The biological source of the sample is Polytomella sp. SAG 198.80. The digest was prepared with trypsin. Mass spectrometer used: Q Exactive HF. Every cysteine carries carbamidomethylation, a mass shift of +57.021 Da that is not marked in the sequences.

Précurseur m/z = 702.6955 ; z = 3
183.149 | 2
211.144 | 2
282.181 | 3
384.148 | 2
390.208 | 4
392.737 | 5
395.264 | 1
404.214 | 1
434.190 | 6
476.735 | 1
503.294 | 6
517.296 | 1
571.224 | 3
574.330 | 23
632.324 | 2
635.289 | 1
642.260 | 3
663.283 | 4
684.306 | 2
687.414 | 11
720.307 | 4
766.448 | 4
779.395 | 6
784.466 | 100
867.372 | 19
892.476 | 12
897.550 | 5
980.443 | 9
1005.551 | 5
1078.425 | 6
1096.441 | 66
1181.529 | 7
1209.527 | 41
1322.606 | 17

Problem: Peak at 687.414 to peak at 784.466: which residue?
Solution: The distance between the peaks is 97.052, which fits the residue mass of proline (P), 97.053.

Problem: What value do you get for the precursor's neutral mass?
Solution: The value is 2105.065 Da, the product of (m/z − 1.00728) and 3.

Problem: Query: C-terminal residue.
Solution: The residue is arginine (R).

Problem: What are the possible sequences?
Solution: DNPQAHGFGGDIIPLAIASGR
Confidence in the match: 99%

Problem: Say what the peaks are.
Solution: {"y4": 390.208, "y5": 503.294, "y6": 574.330, "y7": 687.414, "y8": 784.466, "y8^2+": 392.737, "y9": 897.550, "b6": 663.283, "b7": 720.307, "b8": 867.372, "b8^2+": 434.190, "b11": 1096.441, "b12": 1209.527, "b13": 1322.606, "y8-H2O": 766.448, "b11-H2O": 1078.425, "a6": 635.289, "a12": 1181.529, "int. IP-CO": 183.149, "int. IP": 211.144, "int. PLA": 282.181, "int. IPLA": 395.264}

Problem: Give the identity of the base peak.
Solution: That's y8 at m/z 784.466, in other words the last 8 residues (PLAIASGR), charge 1+.

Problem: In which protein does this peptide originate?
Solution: glucose-1-phosphate adenylyltransferase (PPAR00522_LOCUS6179, A0A6U0V060, Polytomella parva), residues 335 to 355.

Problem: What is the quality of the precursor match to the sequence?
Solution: Using the theoretical m/z of 702.6957, one obtains an error of -0.3 ppm.